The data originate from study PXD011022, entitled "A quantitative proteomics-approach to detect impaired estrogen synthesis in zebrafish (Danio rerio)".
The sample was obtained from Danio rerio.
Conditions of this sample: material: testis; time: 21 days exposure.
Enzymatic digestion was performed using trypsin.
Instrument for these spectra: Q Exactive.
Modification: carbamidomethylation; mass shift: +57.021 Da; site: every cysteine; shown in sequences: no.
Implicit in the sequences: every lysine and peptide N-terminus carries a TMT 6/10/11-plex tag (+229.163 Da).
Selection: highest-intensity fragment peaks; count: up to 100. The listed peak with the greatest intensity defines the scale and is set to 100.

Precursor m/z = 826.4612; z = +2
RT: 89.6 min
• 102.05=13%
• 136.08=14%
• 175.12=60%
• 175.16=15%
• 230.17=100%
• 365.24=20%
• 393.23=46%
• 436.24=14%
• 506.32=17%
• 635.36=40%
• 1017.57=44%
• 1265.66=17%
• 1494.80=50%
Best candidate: YLEPYLQEVIR 99%
Formula: C75[13C]4H123N16[15N]O21
Monoisotopic mass: 1650.9184 Da
Intensity explained: 79%
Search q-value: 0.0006
Source protein: Cytochrome b-c1 complex subunit 7 (uqcrb, Q4VBV1)
Residues: 90-100
Organism: Danio rerio
Precursor neutral mass: 1650.908 Da
Order not fixed by the main ion series: P4-E8, V9-I10
Marked peaks:
136.08,imm Y
175.12,y_1+
230.17,intact tag
365.24,a_1+
393.23,b_1+
506.32,b_2+
635.36,b_3+
1017.57,y_8+
1265.66,b_8+